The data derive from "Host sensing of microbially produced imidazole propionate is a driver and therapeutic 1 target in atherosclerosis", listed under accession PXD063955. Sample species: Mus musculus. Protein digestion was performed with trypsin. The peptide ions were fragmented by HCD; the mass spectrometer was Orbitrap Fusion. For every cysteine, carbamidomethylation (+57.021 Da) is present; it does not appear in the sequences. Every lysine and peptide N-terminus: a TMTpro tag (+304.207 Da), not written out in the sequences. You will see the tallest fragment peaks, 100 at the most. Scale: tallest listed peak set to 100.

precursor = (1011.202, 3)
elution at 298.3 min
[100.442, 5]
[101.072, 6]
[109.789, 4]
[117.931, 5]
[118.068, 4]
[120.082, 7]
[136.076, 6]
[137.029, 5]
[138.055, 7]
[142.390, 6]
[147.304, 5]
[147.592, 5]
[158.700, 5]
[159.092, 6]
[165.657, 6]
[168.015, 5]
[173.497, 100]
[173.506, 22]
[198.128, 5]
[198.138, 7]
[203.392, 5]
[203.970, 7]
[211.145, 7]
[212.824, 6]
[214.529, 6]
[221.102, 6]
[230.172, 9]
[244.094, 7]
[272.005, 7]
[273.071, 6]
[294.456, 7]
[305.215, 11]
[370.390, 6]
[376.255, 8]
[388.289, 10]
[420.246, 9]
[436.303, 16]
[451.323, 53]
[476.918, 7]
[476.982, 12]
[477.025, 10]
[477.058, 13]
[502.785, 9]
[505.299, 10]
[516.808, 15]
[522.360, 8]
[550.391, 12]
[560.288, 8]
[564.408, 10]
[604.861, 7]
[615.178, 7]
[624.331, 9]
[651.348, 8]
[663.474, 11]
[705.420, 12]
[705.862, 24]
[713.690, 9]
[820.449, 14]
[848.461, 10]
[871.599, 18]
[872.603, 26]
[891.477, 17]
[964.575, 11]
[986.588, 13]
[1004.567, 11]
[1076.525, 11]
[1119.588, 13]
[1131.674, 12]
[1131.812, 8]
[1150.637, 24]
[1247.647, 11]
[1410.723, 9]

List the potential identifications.
  AEISN[+0.9840]AIDQYVTGTIGEGEDLVK: near certain, 98%

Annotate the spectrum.
451.323 y1, 550.391 y2, 663.474 y3, 964.575 y6, 1150.637 y8, 376.255 b1, 505.299 b2, 705.420 b4, 820.449 b5, 891.477 b6, 1004.567 b7, 1119.588 b8, 1247.647 b9, 1410.723 b10, 244.094 internal GEG, 101.072 Imm-Q, 136.076 Imm-Y, 305.215 cleaved tag

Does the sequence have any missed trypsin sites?
Zero.

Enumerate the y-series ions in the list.
y1, y2, y3, y6 and y8.

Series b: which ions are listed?
b1, b2, b4, b5, b6, b7, b8, b9 and b10.